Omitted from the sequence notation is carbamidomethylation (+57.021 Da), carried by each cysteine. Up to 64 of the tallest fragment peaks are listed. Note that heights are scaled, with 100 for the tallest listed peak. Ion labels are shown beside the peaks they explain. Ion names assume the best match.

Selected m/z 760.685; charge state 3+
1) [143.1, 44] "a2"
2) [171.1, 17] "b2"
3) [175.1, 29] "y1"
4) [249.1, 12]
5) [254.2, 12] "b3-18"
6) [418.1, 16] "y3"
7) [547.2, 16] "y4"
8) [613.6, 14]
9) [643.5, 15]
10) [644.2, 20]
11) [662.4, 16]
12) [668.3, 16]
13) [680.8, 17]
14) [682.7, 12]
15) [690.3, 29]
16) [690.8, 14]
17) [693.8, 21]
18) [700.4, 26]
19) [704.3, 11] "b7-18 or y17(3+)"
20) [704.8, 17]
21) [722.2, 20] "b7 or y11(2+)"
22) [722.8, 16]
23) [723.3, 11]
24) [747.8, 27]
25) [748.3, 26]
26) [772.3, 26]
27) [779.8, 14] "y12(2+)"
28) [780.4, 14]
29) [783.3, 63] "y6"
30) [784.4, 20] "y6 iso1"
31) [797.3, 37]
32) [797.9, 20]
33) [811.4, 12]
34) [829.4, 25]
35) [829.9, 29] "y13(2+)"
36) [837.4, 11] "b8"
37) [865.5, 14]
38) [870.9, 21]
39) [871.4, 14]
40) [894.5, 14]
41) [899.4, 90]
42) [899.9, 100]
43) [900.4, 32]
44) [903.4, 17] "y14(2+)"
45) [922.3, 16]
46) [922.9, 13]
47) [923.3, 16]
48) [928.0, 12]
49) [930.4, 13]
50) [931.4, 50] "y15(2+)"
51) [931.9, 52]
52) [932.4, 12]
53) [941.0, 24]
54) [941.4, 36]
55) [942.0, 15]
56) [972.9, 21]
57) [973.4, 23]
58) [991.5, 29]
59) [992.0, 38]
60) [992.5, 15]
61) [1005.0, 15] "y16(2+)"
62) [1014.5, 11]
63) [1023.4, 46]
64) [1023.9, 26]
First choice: GITM(ox)GFVDLM(ox)REDHVEQDR (99%)
Mods: oxidation on M4 and oxidation on M10
Monoisotopic mass: 2279.0311 Da
Explained intensity: 25%
Bond coverage: 11 of 18
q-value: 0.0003
Precursor neutral mass: 2279.033 Da

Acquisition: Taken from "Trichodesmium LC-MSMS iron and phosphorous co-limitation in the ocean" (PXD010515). This one is from Trichodesmium erythraeum IMS101. Experimental condition: strain: IMS101. The peptides come from proteins digested with trypsin. Spectrometer: Orbitrap Fusion. Fragment masses are of low resolution, good to about 0.5 m/z.